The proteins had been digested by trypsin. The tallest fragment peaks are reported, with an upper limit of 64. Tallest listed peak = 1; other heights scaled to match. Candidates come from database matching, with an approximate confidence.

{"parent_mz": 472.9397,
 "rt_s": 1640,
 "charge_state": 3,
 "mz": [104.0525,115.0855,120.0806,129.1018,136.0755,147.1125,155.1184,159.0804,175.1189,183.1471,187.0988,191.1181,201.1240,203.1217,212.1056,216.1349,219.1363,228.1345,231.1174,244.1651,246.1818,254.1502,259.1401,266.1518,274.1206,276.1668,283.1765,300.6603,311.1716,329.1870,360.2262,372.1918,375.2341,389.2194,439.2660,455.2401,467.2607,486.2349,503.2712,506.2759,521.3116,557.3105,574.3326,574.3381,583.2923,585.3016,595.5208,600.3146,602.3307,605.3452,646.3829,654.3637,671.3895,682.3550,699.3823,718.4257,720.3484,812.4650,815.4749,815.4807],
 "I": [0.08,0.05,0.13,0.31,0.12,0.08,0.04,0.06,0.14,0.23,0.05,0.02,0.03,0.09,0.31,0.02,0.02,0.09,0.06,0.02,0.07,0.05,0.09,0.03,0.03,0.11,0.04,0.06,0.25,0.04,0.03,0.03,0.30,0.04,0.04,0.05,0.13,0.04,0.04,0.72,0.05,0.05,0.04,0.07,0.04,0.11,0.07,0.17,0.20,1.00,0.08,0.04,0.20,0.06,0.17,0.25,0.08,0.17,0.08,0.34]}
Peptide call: YKPNVPIVMVTR (prob. 95%)
Modified residues: none; Molecular formula: C65H109N17O16S; Precursor mass error: +1.0 ppm; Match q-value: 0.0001; Neutral mass: 1415.797 Da
Ion assignments: 104.0525 imm. M | 136.0755 imm. Y | 175.1189 y1 | 201.1240 int VT | 203.1217 int VM-CO | 231.1174 int VM | 259.1401 y2-NH3 | 276.1668 y2 | 311.1716 int PNV | 372.1918 b3-NH3 | 375.2341 y3 | 389.2194 b3 | 439.2660 int KPNV | 467.2607 precursor-NH3^3+ | 486.2349 b4-NH3 | 506.2759 y4 | 521.3116 int PNVPI | 574.3326 a5 | 585.3016 b5-NH3 | 602.3307 b5 | 605.3452 y5 | 671.3895 a6 | 682.3550 b6-NH3 | 699.3823 b6 | 718.4257 y6 | 812.4650 b7 | 815.4807 y7